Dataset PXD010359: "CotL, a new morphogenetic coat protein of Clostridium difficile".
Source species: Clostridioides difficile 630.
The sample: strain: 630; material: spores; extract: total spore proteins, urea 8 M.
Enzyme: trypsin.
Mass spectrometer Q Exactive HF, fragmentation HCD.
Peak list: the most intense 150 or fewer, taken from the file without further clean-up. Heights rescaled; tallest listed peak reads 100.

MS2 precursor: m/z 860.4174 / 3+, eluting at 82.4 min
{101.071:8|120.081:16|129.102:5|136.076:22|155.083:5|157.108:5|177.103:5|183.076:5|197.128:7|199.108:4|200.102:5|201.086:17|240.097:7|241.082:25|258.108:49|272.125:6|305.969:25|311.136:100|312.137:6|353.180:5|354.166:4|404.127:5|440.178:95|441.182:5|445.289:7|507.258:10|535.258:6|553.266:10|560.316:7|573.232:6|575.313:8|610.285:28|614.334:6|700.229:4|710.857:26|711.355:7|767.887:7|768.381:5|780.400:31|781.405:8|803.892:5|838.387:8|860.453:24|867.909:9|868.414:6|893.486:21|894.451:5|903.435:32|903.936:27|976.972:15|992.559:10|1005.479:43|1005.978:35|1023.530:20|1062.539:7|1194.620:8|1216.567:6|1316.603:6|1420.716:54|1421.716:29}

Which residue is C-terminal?
Lysine (K)

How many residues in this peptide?
A total of 24 residues.

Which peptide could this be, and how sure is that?
1. QAQELGFAEANPESDVLGYDAARK, very high

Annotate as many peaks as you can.
445.289 y4, 560.316 y5 +D, 780.400 y7 +GY, 893.486 y8 +L, 992.559 y9 +V, 1194.620 y11 +SD, 1420.716 y13 +PE, 710.857 y13(2+), 767.887 y14(2+) +N, 867.909 y16(2+) +EA, 903.435 y17(2+) +A, 976.972 y18(2+) +F, 1005.479 y19(2+) +G, 200.102 b2 +QA, 129.102 y1-H2O, 894.451 y17-H2O(2+), 183.076 b2-NH3, 311.136 b3-NH3, 440.178 b4-NH3, 553.266 b5-NH3, 610.285 b6-NH3, 101.071 a1, 201.086 int(AE), 240.097 int(QE-H2O), 258.108 int(QE), 272.125 int(AEA), 120.081 immonium F, 136.076 immonium Y, 312.137 b3-NH3 isotope, 441.182 b4-NH3 isotope, 711.355 y13(2+) isotope, 781.405 y7 isotope, 868.414 y16(2+) isotope, 903.936 y17(2+) isotope, 1005.978 y19(2+) isotope, 1421.716 y13 isotope